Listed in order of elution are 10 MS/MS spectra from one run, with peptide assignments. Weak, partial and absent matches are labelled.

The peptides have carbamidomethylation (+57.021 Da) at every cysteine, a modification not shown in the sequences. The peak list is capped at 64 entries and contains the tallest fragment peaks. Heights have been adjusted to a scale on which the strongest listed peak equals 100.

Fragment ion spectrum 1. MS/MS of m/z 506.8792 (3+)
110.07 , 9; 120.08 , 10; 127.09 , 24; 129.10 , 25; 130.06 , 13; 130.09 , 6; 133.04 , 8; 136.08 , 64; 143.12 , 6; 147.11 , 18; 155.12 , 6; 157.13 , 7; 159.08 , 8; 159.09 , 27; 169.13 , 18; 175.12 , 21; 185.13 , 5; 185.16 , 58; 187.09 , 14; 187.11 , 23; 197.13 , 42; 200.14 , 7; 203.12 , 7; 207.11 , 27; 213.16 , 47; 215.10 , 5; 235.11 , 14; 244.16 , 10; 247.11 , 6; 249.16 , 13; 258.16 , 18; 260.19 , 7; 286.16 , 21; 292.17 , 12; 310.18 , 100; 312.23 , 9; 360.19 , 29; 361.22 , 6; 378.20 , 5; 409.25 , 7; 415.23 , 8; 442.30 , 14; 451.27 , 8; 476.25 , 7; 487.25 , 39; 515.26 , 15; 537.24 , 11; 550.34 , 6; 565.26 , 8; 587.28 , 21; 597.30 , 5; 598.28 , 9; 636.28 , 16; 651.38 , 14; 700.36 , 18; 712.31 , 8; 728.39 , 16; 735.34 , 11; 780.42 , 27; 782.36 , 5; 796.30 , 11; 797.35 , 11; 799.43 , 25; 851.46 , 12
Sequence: GHN[Deamidated]GAVWCCDVSR 0.75
What each peak is: 110.07 (Imm-H) | 133.04 (Imm-C(cam)) | 159.09 (Imm-W) | 175.12 (y1) | 361.22 (y3) | 476.25 (y4) | 537.24 (b6) | 636.28 (y5) | 796.30 (y6)

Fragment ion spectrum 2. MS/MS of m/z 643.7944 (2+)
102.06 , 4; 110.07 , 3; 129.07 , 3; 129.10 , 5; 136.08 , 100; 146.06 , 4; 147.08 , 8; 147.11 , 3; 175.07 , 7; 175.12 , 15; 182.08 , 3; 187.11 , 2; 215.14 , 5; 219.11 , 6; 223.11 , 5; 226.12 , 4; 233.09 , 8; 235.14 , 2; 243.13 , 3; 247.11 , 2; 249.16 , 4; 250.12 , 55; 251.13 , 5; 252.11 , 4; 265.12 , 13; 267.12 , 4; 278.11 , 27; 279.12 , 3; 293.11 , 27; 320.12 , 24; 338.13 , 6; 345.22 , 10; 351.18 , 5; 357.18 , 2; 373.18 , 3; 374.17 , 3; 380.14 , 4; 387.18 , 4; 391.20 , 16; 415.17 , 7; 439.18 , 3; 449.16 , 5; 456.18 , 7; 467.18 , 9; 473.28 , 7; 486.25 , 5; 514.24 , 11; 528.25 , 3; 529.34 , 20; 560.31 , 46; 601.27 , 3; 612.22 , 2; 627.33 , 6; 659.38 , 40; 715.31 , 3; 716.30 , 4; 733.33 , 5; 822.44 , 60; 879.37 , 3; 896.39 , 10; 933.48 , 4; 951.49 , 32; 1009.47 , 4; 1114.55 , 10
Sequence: NYIYGGHVSNY 0.70
What each peak is: 110.07 (Imm-H) | 136.08 (Imm-Y) | 182.08 (y1) | 250.12 (a2) | 252.11 (internal GGH) | 278.11 (b2) | 351.18 (internal GGHV) | 373.18 (b3-H2O) | 374.17 (b3-NH3) | 391.20 (b3) | 415.17 (internal YGGH) | 601.27 (y5-H2O) | 715.31 (y7-H2O) | 716.30 (y7-NH3) | 733.33 (y7) | 879.37 (y8-NH3) | 896.39 (y8) | 1009.47 (y9)

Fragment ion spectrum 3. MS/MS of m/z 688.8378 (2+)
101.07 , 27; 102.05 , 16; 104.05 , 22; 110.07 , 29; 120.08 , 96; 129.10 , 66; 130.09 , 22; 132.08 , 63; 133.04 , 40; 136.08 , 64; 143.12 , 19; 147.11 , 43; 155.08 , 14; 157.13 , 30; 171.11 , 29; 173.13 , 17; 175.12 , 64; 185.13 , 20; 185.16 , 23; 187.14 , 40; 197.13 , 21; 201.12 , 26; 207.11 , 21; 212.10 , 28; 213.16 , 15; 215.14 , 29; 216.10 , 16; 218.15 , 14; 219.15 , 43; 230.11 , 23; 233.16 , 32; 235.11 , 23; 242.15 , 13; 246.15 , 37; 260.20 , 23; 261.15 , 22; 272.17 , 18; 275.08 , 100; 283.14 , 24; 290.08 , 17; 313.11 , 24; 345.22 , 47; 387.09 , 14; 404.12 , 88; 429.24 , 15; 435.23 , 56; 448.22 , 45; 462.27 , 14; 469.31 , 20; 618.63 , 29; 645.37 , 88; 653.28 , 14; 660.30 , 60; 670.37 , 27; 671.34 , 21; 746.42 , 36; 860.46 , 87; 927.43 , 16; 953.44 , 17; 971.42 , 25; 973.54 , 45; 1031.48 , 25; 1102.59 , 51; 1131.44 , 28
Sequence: NCEINTPLPYR 0.99
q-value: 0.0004
From protein: UPF0725 protein At1g23960 (At1g23960, Q8RXM6)
Taxon: Arabidopsis thaliana
Cleavage: one end was not made by the enzyme
What each peak is: 102.05 (Imm-E) | 133.04 (Imm-C(cam)) | 136.08 (Imm-Y) | 175.12 (y1) | 275.08 (b2) | 387.09 (b3-NH3) | 404.12 (b3) | 435.23 (y3) | 645.37 (y5) | 746.42 (y6) | 860.46 (y7) | 973.54 (y8) | 1102.59 (y9)

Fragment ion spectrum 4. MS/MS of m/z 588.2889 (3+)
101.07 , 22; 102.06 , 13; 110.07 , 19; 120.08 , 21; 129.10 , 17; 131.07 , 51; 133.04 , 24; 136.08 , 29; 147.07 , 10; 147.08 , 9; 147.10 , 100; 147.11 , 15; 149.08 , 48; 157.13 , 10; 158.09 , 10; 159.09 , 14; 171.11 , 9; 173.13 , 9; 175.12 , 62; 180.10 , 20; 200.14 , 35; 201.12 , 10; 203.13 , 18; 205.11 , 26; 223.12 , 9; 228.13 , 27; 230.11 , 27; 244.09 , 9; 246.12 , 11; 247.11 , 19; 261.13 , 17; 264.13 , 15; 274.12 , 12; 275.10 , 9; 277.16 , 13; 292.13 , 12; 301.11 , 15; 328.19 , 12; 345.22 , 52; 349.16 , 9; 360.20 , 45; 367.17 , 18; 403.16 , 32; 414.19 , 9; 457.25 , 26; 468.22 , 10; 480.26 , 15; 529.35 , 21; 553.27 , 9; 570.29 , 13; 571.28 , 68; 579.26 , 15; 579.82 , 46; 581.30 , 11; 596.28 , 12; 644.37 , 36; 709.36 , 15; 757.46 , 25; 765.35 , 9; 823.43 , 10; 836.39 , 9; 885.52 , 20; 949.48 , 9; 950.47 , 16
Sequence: AASHITLECALQTHPN 0.90
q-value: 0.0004
Cleavage: one end was not made by the enzyme
What each peak is: 101.07 (Imm-Q) | 102.06 (Imm-E) | 110.07 (Imm-H) | 133.04 (Imm-C(cam)) | 230.11 (b3) | 349.16 (b4-H2O) | 367.17 (b4) | 468.22 (y4) | 480.26 (b5) | 579.26 (y5-NH3) | 581.30 (b6) | 596.28 (y5) | 709.36 (y6) | 823.43 (b8)

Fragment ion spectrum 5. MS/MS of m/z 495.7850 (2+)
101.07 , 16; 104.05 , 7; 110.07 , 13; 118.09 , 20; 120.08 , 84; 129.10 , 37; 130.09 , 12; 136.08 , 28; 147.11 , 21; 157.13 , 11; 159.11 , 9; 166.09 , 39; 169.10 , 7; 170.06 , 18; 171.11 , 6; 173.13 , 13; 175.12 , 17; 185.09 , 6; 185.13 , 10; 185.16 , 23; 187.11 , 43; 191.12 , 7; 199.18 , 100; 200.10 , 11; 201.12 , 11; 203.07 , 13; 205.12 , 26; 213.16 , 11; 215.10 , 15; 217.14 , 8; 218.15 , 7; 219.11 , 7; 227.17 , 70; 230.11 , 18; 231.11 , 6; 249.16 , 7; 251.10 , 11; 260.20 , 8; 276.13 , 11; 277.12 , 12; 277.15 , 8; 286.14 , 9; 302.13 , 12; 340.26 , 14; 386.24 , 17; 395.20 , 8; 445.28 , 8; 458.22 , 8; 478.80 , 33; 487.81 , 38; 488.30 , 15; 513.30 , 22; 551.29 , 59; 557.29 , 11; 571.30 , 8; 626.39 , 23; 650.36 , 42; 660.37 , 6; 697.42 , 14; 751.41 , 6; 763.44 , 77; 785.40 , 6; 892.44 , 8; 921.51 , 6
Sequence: KGDIVLAQF 0.80
What each peak is: 101.07 (Imm-Q) | 120.08 (Imm-F) | 166.09 (y1) | 169.10 (b2-NH3) | 276.13 (y2-H2O) | 277.12 (y2-NH3) | 513.30 (b5) | 626.39 (b6) | 697.42 (b7)

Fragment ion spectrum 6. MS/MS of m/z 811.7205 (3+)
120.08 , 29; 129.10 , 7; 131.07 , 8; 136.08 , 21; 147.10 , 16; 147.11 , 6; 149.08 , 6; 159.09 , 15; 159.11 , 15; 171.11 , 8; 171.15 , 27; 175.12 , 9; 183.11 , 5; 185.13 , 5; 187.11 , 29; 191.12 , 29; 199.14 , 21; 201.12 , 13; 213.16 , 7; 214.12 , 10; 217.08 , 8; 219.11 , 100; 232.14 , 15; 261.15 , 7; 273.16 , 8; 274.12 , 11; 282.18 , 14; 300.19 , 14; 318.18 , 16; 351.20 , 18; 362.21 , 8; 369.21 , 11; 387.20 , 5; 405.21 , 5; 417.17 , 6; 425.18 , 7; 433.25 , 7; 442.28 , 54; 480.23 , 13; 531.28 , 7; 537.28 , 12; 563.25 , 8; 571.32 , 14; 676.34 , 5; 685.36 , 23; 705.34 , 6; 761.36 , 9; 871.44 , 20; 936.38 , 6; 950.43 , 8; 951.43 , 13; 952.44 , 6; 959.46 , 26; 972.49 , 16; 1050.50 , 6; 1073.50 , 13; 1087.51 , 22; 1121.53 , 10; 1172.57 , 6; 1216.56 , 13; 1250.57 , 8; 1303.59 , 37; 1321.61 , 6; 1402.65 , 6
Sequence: VVYAYTEM[Oxidation]TSVVNPTGWQENK isolated at M+1 0.90
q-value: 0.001
What each peak is: 129.10 (y1-H2O) | 136.08 (Imm-Y) | 147.11 (y1) | 159.09 (Imm-W) | 171.15 (a2) | 199.14 (b2) | 261.15 (y2) | 362.21 (b3) | 433.25 (b4) | 480.23 (y8 2+) | 761.36 (y6) | 959.46 (y8) | 1073.50 (y9) | 1172.57 (y10)

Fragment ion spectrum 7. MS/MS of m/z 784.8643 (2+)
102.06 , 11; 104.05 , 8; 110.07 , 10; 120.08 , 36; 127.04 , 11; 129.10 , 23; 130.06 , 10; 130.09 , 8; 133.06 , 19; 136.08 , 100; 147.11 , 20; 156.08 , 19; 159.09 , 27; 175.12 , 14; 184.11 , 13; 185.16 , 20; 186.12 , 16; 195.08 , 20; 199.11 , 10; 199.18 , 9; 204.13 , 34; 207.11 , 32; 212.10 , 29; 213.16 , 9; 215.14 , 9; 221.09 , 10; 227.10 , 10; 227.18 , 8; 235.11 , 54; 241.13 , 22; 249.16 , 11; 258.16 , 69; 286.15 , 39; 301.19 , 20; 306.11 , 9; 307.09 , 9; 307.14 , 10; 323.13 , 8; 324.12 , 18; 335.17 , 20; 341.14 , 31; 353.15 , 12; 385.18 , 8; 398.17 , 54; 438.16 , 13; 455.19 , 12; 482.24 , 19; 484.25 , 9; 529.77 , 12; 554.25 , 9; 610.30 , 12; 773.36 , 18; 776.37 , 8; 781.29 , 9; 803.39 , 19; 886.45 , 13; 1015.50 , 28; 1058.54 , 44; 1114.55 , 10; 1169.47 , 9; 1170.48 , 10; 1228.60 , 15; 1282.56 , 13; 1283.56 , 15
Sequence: WVLTTWTDEECK isolated at M+1 0.65
What each peak is: 102.06 (Imm-E) | 129.10 (y1-H2O) | 130.09 (y1-NH3) | 147.11 (y1) | 159.09 (Imm-W) | 258.16 (a2) | 286.15 (b2) | 307.14 (y2) | 781.29 (y6) | 1169.47 (y9) | 1170.48 (y9 M+1) | 1282.56 (y10) | 1283.56 (y10 M+1)

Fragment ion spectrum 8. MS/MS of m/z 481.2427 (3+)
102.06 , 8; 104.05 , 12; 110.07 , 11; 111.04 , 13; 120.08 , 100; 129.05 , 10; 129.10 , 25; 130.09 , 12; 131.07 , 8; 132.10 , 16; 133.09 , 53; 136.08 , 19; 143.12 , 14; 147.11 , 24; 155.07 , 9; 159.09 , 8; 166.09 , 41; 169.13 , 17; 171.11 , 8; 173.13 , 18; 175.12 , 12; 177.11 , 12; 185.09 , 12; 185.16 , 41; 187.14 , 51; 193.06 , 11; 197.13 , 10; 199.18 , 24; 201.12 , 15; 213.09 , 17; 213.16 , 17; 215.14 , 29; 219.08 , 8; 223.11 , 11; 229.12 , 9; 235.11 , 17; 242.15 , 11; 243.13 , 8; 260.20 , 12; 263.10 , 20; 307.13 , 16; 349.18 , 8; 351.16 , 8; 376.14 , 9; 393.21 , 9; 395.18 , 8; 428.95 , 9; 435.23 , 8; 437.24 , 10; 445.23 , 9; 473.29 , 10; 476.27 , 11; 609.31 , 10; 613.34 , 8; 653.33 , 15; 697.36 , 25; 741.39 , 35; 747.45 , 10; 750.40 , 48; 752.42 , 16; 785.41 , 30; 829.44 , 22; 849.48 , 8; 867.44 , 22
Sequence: ILDFFSHHPESL 0.35
What each peak is: 102.06 (Imm-E) | 110.07 (Imm-H) | 120.08 (Imm-F) | 132.10 (y1) | 199.18 (a2) | 201.12 (y2-H2O) | 445.23 (y4)

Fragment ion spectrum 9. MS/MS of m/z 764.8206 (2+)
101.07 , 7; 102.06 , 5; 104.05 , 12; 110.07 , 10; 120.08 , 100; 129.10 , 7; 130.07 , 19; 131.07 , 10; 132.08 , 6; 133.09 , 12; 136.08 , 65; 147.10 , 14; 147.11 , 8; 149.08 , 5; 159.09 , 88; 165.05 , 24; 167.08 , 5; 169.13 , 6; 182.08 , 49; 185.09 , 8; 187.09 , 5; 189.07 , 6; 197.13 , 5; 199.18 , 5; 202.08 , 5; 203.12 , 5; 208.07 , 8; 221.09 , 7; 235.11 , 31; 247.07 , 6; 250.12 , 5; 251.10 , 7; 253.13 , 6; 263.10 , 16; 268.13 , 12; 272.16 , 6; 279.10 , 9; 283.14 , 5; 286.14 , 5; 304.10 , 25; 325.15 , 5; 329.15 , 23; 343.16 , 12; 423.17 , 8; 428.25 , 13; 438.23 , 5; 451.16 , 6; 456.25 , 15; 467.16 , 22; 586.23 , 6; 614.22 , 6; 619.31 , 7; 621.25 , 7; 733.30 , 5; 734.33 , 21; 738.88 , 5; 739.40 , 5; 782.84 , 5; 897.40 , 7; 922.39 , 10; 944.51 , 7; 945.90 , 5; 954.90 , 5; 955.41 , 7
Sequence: YDPSTGIYGMDFY 0.99
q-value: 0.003
Cleavage: one end was not made by the enzyme
What each peak is: 104.05 (Imm-M) | 120.08 (Imm-F) | 136.08 (Imm-Y) | 182.08 (y1) | 251.10 (a2) | 268.13 (internal PST-H2O) | 272.16 (internal TGI) | 279.10 (b2) | 286.14 (internal PST) | 304.10 (internal GMD) | 329.15 (y2) | 343.16 (internal PSTG) | 451.16 (internal GMDF) | 456.25 (internal PSTGI) | 467.16 (internal YGMD) | 614.22 (y5-H2O) | 621.25 (b6) | 734.33 (b7) | 897.40 (b8)

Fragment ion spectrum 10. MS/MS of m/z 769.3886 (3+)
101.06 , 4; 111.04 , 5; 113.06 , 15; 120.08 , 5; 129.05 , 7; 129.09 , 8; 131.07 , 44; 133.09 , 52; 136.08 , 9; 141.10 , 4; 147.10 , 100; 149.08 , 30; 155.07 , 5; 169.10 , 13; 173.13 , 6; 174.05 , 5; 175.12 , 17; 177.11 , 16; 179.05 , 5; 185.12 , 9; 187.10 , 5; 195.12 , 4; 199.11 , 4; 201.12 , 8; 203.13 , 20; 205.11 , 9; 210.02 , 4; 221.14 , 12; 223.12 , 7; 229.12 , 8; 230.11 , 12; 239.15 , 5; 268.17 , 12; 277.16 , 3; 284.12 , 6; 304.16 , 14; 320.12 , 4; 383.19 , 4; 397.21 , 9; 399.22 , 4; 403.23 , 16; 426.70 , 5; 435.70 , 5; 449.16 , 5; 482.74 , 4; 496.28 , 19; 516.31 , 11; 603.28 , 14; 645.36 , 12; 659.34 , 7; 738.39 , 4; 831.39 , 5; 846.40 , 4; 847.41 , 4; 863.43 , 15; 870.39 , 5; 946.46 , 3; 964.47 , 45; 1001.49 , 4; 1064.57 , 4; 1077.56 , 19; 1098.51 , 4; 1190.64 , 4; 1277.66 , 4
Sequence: LDPAVYGDPTSLITW[Dioxidation]EIVER 0.90
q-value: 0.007
What each peak is: 136.08 (Imm-Y) | 175.12 (y1) | 201.12 (a2) | 229.12 (b2) | 268.17 (internal PAV) | 284.12 (internal DPA) | 304.16 (y2) | 383.19 (internal DPAV) | 397.21 (b4) | 399.22 (internal PTSL) | 403.23 (y3) | 449.16 (internal TW[Dioxidation]E) | 482.74 (y7 2+) | 496.28 (b5) | 516.31 (y4) | 603.28 (internal PAVYGD) | 645.36 (y5) | 659.34 (b6) | 738.39 (y12 2+) | 831.39 (b8) | 846.40 (y6-NH3) | 863.43 (y6) | 946.46 (y7-H2O) | 964.47 (y7) | 1077.56 (y8) | 1098.51 (b11-H2O) | 1190.64 (y9) | 1277.66 (y10)

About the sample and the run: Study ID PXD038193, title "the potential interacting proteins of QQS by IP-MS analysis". Sample species: Arabidopsis thaliana. The study looks for proteins that interact with QQS in Arabidopsis anthers at flower stages 12-15. Anthers from plants overexpressing tagged QQS (35S:QQS-Flag or 35S:QQS-GFP) and from wild type were immunoprecipitated with anti-FLAG or anti-GFP and analysed by MS. Wild type serves as the background control for each tag. Conditions of this sample: material: anthers; time: flower stage 12-15; genotype: QQS overexpression (35S:QQS-GFP); extract: anti-GFP immunoprecipitation. enzyme=trypsin. Fragmentation by HCD; spectra measured on LTQ.